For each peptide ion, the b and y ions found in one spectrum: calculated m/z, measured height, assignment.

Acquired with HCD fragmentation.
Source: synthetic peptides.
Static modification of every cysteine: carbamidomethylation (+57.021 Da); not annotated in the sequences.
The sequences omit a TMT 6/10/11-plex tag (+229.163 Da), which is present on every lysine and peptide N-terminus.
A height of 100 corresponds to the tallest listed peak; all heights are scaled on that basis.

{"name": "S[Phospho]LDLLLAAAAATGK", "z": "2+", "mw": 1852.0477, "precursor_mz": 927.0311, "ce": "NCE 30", "mz": [376.276,397.169,433.297,534.345,605.382,625.280,676.419,738.364,747.456,818.493,851.448,889.530,964.532,1002.615,1035.569,1106.606,1115.699,1177.643,1228.783,1343.810,1456.894], "ab": [78,40,70,61,67,74,64,45,69,78,72,100,37,75,29,21,37,16,40,12,10], "assignment": ["y1","b1","y2","y3","y4","b3","y5","b4","y6","y7","b5","y8","b6","y9","b7","b8","y10","b9","y11","y12","y13"]}

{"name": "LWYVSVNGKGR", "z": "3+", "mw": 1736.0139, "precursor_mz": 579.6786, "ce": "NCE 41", "mz": [175.119,232.140,323.714,343.254,380.735,430.269,473.785,523.319,529.334,604.851,646.420,692.397,697.891,753.448,760.463,781.958,791.465,859.531,878.497,946.563,977.566,1045.632,1091.609,1148.630,1208.695,1394.774], "ab": [35,5,6,74,5,5,11,14,74,24,6,84,55,6,20,14,100,9,25,50,5,33,4,4,29,7], "assignment": ["y1","y2","y4 2+","b1","y5 2+","y6 2+","y7 2+","y8 2+","b2","y9 2+","y4","b3","y10 2+","b9 2+","y5","b10 2+","b4","y6","b5","y7","b6","y8","b7","b8","y9","y10"]}

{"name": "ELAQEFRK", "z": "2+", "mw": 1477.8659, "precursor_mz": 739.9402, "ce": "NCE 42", "mz": [359.213,376.276,472.297,543.334,560.837,671.393,679.445,800.435,808.488,936.546,947.504,1007.584,1120.668], "ab": [93,100,42,46,12,26,29,34,6,7,12,14,19], "assignment": ["b1","y1","b2","b3","y7 2+","b4","y3","b5","y4","y5","b6","y6","y7"]}

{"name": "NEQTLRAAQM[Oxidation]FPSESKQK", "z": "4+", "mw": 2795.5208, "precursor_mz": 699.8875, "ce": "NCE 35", "mz": [344.213,376.276,421.255,431.300,473.256,474.816,486.277,504.334,521.796,539.337,557.314,582.853,601.314,621.344,631.379,694.861,702.362,704.914,775.431,815.446,1211.133,1241.680,1261.752], "ab": [17,33,6,17,28,50,33,22,6,22,11,22,22,22,100,11,44,44,6,17,50,17,22], "assignment": ["b1","y1","y7 3+","y3 2+","b2","y4 2+","b6 2+","y2","b7 2+","y5 2+","b8 2+","y6 2+","b3","b9 2+","y7 2+","b10 2+","b4","y8 2+","y16 3+","b5","b17 2+","b9","y7"]}

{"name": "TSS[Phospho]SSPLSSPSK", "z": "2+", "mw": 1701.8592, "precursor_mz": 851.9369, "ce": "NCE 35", "mz": [331.218,376.276,418.250,463.308,560.361,647.393,734.425,759.312,847.509,944.561,969.449,1031.593,1118.625], "ab": [38,46,18,8,100,40,39,5,8,49,3,10,11], "assignment": ["b1","y1","b2","y2","y3","y4","y5","b5","y6","y7","b7","y8","y9"]}

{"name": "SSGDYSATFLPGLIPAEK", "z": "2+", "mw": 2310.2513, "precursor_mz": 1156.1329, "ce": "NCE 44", "mz": [317.202,376.276,404.234,461.256,505.318,576.283,673.408,739.346,786.492,826.378,897.415,998.463,1053.651,1145.531,1258.615], "ab": [17,31,9,7,15,100,66,23,4,35,29,29,4,12,5], "assignment": ["b1","y1","b2","b3","y2","b4","y4","b5","y5","b6","b7","b8","y8","b9","b10"]}

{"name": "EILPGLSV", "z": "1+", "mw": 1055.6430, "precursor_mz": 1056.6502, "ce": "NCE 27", "mz": [359.213,472.297,585.381,682.434,739.455,852.539,939.571], "ab": [8,31,100,3,6,20,8], "assignment": ["b1","b2","b3","b4","b5","b6","b7"]}

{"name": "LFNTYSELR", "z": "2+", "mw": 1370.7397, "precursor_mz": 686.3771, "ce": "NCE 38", "mz": [175.119,288.203,343.254,417.246,490.323,504.278,604.366,667.341,705.413,768.389,868.477,882.432,955.509,1029.500,1084.551,1197.635], "ab": [64,100,41,3,19,5,20,7,34,9,16,12,19,32,32,9], "assignment": ["y1","y2","b1","y3","b2","y4","b3","y5","b4","y6","b5","y7","b6","y8","b7","b8"]}